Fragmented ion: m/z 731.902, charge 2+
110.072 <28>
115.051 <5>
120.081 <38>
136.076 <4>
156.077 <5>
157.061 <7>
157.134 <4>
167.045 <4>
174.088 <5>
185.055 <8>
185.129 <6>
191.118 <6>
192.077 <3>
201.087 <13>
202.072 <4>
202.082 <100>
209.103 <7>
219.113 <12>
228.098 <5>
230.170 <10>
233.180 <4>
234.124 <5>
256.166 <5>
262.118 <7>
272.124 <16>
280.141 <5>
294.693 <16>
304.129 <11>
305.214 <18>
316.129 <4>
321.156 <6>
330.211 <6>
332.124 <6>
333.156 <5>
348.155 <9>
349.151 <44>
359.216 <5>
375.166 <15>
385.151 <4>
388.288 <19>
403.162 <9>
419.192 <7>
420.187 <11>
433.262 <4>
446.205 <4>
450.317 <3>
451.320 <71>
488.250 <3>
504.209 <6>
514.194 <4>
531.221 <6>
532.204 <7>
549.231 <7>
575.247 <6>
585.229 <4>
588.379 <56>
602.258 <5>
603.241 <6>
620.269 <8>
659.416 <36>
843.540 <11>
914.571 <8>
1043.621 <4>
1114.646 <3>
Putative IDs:
1. SNFAEALAAHK[+304.2071] (0.99)
Modified residues: a TMTpro tag on K11
Theoretical neutral mass: 1461.7901 Da
Bond coverage: 8 of 10
Precursor neutral mass: 1461.789 Da
Assignments: 451.320 -> y1+; 588.379 -> y2+; 659.416 -> y3+; 843.540 -> y5+; 914.571 -> y6+; 1043.621 -> y7+; 1114.646 -> y8+; 202.082 -> b2+; 349.151 -> b3+; 420.187 -> b4+; 549.231 -> b5+; 620.269 -> b6+; 185.055 -> b2-NH3+; 332.124 -> b3-NH3+; 403.162 -> b4-NH3+; 531.221 -> b5-H2O+; 532.204 -> b5-NH3+; 602.258 -> b6-H2O+; 603.241 -> b6-NH3+; 174.088 -> a2+; 321.156 -> a3+; 157.134 -> internal AL-CO; 185.129 -> internal AL; 191.118 -> internal FA-CO; 201.087 -> internal AE; 209.103 -> internal AH; 219.113 -> internal FA; 234.124 -> internal NF-CO; 256.166 -> internal ALA; 262.118 -> internal NF; 272.124 -> internal AEA; 280.141 -> internal AAH; 333.156 -> internal NFA; 348.155 -> internal FAE; 419.192 -> internal FAEA; 110.072 -> imm H; 120.081 -> imm F; 305.214 -> tag ion

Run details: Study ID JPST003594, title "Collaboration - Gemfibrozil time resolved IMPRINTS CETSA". The sample was sourced from Homo sapiens. Sample details: strain: PC3; fraction: 8. Proteins were proteolysed with trypsin. Fragmentation was carried out by HCD, with Q Exactive as the instrument.